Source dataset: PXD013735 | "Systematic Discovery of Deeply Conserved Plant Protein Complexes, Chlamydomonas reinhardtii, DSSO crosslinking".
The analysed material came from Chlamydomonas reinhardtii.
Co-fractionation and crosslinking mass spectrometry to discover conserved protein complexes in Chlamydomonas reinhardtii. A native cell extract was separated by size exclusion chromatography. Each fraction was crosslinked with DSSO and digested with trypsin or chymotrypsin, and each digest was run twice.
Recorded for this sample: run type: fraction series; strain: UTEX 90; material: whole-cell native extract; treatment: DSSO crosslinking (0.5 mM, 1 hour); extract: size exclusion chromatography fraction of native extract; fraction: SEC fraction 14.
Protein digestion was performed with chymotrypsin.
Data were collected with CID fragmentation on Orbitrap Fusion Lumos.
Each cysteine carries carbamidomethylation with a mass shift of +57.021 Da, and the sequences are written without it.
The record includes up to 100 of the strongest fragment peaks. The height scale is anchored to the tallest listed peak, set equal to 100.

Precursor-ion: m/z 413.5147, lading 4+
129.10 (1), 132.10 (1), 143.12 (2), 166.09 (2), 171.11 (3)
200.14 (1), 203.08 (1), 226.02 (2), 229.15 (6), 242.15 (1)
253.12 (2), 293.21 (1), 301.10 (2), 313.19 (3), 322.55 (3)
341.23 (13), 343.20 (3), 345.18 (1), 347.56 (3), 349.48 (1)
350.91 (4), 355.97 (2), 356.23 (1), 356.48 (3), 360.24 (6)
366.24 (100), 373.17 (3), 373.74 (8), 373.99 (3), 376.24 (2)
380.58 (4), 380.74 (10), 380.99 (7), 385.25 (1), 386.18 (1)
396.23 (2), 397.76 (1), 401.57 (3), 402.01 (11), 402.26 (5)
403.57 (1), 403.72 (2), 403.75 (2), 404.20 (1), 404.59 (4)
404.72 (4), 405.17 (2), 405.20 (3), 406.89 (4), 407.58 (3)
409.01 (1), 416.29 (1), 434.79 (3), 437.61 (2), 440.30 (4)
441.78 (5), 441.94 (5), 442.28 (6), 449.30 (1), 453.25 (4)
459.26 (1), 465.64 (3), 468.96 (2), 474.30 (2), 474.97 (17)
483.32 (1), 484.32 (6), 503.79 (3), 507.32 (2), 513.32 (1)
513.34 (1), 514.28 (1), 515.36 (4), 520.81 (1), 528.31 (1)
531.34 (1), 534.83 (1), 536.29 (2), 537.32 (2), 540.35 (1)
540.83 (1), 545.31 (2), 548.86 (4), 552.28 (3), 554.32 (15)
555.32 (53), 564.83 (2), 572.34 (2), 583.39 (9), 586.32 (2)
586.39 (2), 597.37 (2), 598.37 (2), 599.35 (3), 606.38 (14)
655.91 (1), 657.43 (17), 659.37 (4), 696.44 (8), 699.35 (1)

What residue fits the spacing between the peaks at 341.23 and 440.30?
For a gap of 99.07, the match is valine (V), with residue mass 99.07.

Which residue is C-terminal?
Leucine or isoleucine (L/I).

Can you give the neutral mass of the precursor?
Neutral mass: 1650.030 Da; formula: (m/z − 1.00728) × 4.

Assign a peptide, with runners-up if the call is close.
RALVDAKKSVVRVPL
Chance of being right: 0.99

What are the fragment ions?
132.10 = y1, 200.14 = int AK, 229.15 = y2, 341.23 = b3, 366.24 = y10+++, 385.25 = y7++, 404.59 = y11+++, 409.01 = precursor-H2O++++, 437.61 = y12+++, 440.30 = b4, 441.78 = b8++, 441.94 = b12+++, 442.28 = int SVVR, 449.30 = y8++, 474.97 = b13+++, 484.32 = y4, 507.32 = b14+++, 513.34 = y9++, 534.83 = b10++, 540.35 = y10-NH3++, 548.86 = y10++, 555.32 = b5, 583.39 = y5, 597.37 = y11-H2O++, 606.38 = y11++, 655.91 = y12++

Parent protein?
Uncharacterized protein (CHLRE_16g659950v5, A8J8M5), residues 564 to 578; number of other genes with the same peptide: 1.

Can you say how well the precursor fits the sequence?
Using the theoretical m/z of 413.5149, one obtains an error of -0.5 ppm.